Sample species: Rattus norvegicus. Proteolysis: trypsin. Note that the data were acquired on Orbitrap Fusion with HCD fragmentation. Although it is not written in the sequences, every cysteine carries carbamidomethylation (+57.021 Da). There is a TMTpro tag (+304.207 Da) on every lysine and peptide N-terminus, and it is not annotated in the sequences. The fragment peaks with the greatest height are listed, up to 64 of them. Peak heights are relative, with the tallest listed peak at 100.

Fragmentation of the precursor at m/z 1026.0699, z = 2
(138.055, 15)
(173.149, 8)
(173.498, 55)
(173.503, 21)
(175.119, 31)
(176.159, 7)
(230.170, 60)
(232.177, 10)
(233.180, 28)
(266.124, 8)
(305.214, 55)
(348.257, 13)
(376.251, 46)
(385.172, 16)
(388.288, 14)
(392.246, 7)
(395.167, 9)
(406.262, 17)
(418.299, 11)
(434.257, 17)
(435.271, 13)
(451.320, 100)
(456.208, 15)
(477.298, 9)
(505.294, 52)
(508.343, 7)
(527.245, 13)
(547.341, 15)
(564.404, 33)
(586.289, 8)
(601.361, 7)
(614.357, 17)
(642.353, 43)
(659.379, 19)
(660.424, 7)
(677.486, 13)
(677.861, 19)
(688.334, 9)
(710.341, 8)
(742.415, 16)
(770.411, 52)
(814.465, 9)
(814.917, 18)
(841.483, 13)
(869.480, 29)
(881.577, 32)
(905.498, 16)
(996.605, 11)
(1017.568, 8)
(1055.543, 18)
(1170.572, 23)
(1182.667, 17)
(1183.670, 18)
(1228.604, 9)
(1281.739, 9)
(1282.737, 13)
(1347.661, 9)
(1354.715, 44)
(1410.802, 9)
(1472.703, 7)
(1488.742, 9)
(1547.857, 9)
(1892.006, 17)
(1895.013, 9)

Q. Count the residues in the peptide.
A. Residues: 13.

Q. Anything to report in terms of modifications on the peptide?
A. Nope.

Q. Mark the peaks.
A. 451.320 is y1 +K | 564.404 is y2 +L | 677.486 is y3 +L | 881.577 is y5 +GF | 996.605 is y6 +D | 1182.667 is y8 +GE | 1281.739 is y9 +V | 376.251 is b1 +A | 505.294 is b2 +E | 642.353 is b3 +H | 770.411 is b4 +Q | 869.480 is b5 +V | 1055.543 is b7 +GE | 1170.572 is b8 +D | 348.257 is a1 | 477.298 is a2 | 614.357 is a3 | 742.415 is a4 | 841.483 is a5 | 1017.568 is precursor-NH3++ | 266.124 is int(HQ) | 395.167 is int(EHQ) | 305.214 is intact tag | 1183.670 is y8 M+1 | 1282.737 is y9 M+1

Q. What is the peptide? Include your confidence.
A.
1) AEHQVGEDGFLLK | 0.99